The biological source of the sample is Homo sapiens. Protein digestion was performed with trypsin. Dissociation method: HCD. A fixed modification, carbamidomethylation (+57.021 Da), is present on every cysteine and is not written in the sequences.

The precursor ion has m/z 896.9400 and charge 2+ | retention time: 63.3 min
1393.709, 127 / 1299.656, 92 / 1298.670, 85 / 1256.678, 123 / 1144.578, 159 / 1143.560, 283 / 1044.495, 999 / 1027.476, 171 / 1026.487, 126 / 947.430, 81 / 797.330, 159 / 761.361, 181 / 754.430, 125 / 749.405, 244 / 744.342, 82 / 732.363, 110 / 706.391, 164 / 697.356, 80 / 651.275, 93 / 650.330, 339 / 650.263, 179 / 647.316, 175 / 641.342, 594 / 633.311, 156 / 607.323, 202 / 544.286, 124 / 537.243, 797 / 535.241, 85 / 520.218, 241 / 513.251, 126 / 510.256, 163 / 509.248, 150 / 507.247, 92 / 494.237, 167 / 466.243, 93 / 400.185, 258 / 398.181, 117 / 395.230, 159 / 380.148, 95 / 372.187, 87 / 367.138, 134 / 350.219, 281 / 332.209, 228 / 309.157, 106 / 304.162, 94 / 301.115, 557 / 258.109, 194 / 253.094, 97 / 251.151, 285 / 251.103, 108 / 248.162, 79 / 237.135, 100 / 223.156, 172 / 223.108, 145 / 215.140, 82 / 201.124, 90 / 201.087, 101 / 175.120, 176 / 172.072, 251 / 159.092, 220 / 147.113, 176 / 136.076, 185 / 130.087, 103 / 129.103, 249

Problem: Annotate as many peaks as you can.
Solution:
147.113  y1
248.162  y2
395.230  y3
510.256  y4
647.316  y5
761.361  y6
947.430  y7
1044.495  y8
1143.560  y9
1393.709  y11
697.356  y11²⁺
172.072  b2
301.115  b3
400.185  b4
537.243  b5
650.330  b6
129.103  y1-H2O
130.087  y1-NH3
1026.487  y8-H2O
1027.476  y8-NH3
633.311  b11-H2O²⁺
372.187  a4
509.248  a5
201.087  int. AE
223.156  int. HL-CO
237.135  int. VH
251.151  int. HL
253.094  int. HD
350.219  int. VHL
367.138  int. NHD
398.181  int. PWN
535.241  int. PWNH
159.092  W immonium

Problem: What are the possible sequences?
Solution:
1. [Carbamyl]-GAEVHLVPWNHDFTK, 99%

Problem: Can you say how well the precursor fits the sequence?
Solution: The theoretical m/z is 896.9419, which gives an error of -2.1 ppm.

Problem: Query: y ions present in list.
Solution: y1, y2, y3, y4, y5, y6, y7, y8, y9 and y11.

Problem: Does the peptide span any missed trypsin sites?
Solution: Zero.

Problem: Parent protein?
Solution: Carbamoyl-phosphate synthase [ammonia], mitochondrial (CPS1, P31327), residues 239 to 253.